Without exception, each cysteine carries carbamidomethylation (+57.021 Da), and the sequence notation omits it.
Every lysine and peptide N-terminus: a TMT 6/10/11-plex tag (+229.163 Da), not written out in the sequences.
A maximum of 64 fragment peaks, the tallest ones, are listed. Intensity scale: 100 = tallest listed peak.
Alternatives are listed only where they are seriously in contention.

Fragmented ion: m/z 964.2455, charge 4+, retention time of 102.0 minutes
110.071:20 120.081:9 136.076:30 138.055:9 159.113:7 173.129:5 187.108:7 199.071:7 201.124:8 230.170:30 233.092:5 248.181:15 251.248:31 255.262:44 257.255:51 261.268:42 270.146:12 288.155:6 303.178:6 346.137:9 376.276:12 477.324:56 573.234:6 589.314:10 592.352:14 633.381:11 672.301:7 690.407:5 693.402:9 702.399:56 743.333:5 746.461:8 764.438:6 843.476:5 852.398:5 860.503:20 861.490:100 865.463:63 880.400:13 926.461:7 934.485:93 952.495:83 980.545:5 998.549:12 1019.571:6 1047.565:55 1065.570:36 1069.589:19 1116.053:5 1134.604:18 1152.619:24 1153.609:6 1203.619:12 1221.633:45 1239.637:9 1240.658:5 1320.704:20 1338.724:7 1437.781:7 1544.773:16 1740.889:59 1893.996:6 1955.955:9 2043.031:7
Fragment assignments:
376.276,y(1)
477.324,y(2)
592.352,y(3)
693.402,y(4)
764.438,y(5)
861.490,y(6)
998.549,y(7)
1069.589,y(8)
1544.773,y(12)
1740.889,y(14)
1955.955,y(16)
2043.031,y(17)
1116.053,y(19)++
589.314,b(4)
702.399,b(5)
865.463,b(6)
952.495,b(7)
1065.570,b(8)
1152.619,b(9)
1239.637,b(10)
1338.724,b(11)
1437.781,b(12)
843.476,y(6)-H2O
980.545,y(7)-H2O
926.461,y(15)-NH3++
934.485,b(7)-H2O
1047.565,b(8)-H2O
1134.604,b(9)-H2O
1221.633,b(10)-H2O
1320.704,b(11)-H2O
159.113,SV-CO internal
173.129,SL-CO internal
187.108,SV internal
201.124,SL internal
270.146,PAT internal
288.155,SLS internal
573.234,PVTCN[Deamidated] internal
672.301,PVTCN[Deamidated]V internal
110.071,immonium H
136.076,immonium Y
230.170,whole tag
Best candidate: QSSGLYSLSSVVSVTSSSQPVTCN[Deamidated]VAHPATN[Deamidated]TK [85%]; else QSSGLYSLSSVVSVTSSSQ[Deamidated]PVTCNVAHPATN[Deamidated]TK [5%]
Positional isomers that this scan does not fully resolve.
PTMs: deamidation on N24 and deamidation on N31
Chemical formula: C158[13C]8H271N41[15N]2O59S
Monoisotopic mass: 3852.9457 Da
Explained intensity: 75%
Cleavages seen: 22 of 32
Measured neutral mass: 3852.953 Da
Order not shown by the fragments: Q1-G4, S13-V14, T15-S16, S18-Q19, P20-V21, T22-V25

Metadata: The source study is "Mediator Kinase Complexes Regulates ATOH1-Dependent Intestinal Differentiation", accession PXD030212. The sample material stems from Mus musculus. Conditions of this sample: material: small intestinal organoids. Digestion of the proteins employed trypsin. The data come from Orbitrap Exploris 480.